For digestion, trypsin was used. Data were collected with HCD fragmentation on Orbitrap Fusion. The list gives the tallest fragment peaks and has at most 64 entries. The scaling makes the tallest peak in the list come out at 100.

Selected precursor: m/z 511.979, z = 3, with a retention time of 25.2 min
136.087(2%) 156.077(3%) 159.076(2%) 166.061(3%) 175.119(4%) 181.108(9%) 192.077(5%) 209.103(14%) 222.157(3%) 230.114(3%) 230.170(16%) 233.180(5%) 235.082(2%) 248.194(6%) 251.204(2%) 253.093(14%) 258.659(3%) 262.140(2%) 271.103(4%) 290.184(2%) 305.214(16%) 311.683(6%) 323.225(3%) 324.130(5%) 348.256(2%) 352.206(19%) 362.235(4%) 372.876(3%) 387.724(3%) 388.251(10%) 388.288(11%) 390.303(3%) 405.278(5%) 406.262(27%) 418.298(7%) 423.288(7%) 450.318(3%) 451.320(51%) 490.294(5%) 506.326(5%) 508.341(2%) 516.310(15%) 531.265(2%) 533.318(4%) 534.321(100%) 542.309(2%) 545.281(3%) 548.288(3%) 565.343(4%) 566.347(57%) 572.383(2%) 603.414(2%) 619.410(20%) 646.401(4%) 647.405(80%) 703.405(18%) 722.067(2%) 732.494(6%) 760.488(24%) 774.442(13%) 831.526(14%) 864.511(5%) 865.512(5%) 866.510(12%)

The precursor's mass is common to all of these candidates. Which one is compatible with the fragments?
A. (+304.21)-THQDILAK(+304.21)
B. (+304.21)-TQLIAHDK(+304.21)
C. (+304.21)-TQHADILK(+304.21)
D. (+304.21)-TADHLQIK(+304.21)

Option B.

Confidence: 99%
Labelled peaks:
181.108 → AH-CO internal
209.103 → AH internal
253.093 → HD internal
305.214 → intact tag
324.130 → AHD internal
352.206 → y3++
387.724 → y4++
406.262 → b1
451.320 → y1
506.326 → a2
516.310 → b2-H2O
534.321 → b2
542.309 → b7++
566.347 → y2
619.410 → a3
647.405 → b3
703.405 → y3
732.494 → a4
760.488 → b4
774.442 → y4
831.526 → b5